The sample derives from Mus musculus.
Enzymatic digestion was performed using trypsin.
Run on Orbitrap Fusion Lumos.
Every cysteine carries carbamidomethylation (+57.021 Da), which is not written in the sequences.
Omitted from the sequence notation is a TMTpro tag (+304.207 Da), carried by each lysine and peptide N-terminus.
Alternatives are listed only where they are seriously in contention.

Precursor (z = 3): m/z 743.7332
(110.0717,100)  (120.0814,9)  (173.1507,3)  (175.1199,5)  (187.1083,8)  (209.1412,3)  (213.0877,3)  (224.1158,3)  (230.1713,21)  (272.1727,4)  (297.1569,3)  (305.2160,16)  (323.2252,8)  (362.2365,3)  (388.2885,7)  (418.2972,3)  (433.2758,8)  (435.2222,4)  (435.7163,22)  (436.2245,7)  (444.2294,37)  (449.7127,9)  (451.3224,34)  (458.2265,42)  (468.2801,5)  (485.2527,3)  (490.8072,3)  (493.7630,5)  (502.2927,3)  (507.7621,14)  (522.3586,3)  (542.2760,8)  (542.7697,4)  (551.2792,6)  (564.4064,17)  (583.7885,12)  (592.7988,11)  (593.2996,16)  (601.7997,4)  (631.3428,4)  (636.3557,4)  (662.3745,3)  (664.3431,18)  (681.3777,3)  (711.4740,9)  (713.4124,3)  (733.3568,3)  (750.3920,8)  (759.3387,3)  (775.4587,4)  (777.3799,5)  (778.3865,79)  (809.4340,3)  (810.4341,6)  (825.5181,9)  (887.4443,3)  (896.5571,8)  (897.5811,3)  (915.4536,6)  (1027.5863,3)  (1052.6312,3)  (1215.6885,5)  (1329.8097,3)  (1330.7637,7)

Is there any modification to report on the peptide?
No.

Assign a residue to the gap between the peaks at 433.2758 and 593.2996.
With a residue mass of 160.0306, cysteine (C) with carbamidomethylation matches the gap of 160.0238.

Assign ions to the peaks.
451.3224 = y(1) +K | 564.4064 = y(2) +L | 711.4740 = y(3) +F | 825.5181 = y(4) +N | 896.5571 = y(5) +A | 1027.5863 = y(6) +M | 1215.6885 = y(8) +ST | 362.2365 = b(1) +G | 433.2758 = b(2) +A | 593.2996 = b(3) +C | 664.3431 = b(4) +A | 778.3865 = b(5) +N | 915.4536 = b(6) +H | 458.2265 = b(6)++ | 507.7621 = b(7)++ +V | 551.2792 = b(8)++ +S | 601.7997 = b(9)++ +T | 810.4341 = y(12)-NH3++ | 449.7127 = b(6)-NH3++ | 542.2760 = b(8)-H2O++ | 542.7697 = b(8)-NH3++ | 592.7988 = b(9)-H2O++ | 750.3920 = a(5) | 187.1083 = int. VS | 110.0717 = imm(H) | 120.0814 = imm(F) | 305.2160 = cleaved tag

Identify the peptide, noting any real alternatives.
GACANHVSTMANFLK
Match probability: 0.99

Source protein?
Drebrin-like protein (Dbnl, Q62418), residues 95 to 109.

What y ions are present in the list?
y1, y2, y3, y4, y5, y6 and y8.

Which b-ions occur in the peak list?
b1, b2, b3, b4, b5, b6, b7, b8 and b9.

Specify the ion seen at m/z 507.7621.
m/z 507.7621 = b(7)++; the first 7 residues (GACANHV), charge 2+.